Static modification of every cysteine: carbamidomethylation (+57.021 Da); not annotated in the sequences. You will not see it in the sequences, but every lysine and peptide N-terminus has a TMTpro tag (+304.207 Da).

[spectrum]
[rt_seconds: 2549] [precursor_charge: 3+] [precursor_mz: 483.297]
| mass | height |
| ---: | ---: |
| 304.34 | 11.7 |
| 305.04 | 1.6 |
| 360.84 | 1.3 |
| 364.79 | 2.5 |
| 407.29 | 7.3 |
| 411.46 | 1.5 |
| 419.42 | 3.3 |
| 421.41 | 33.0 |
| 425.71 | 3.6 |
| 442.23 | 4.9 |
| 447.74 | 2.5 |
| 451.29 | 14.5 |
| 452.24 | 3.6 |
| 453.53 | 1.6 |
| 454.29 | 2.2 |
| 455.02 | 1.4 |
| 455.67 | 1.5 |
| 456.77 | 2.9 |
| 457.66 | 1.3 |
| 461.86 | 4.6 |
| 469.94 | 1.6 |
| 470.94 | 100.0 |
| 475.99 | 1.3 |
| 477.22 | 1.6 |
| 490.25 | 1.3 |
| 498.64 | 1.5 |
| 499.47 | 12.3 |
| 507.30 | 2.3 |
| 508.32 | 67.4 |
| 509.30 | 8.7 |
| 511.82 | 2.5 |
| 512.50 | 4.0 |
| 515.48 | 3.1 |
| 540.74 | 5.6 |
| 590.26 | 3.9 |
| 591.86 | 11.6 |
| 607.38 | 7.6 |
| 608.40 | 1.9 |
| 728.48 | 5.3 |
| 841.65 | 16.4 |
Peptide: NPPDIVGK (prob. 99%)
Chemical formula: C53[13C]14H112N12[15N]4O18
Calculated monoisotopic mass: 1446.8692 Da
Bonds covered: 5 of 7
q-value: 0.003
From protein: Myelin protein P0 (Mpz, P27573)
Taxon: Mus musculus
Precursor neutral mass: 1446.869 Da
Order taken from the database: P2-D4
Annotated peaks: 470.94 b6^2 | 508.32 y2 | 421.41 b5^2 | 841.65 b5 | 451.29 y1 | 499.47 b7^2 | 304.34 y3^2 | 509.30 y2 13C | 607.38 y3 | 728.48 b4 | 461.86 b6-18^2 | 452.24 y1 13C | 419.42 b1 | 515.48 y7^2 | 364.79 b4^2 | 608.40 y3 13C

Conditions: Biological source: Mus musculus. Experimental condition: material: dermis. The digestion used trypsin. The fragmentation method was CID, and the measurements were made on Orbitrap Fusion Lumos. Fragments were measured at unit resolution, so match them within 0.5 m/z.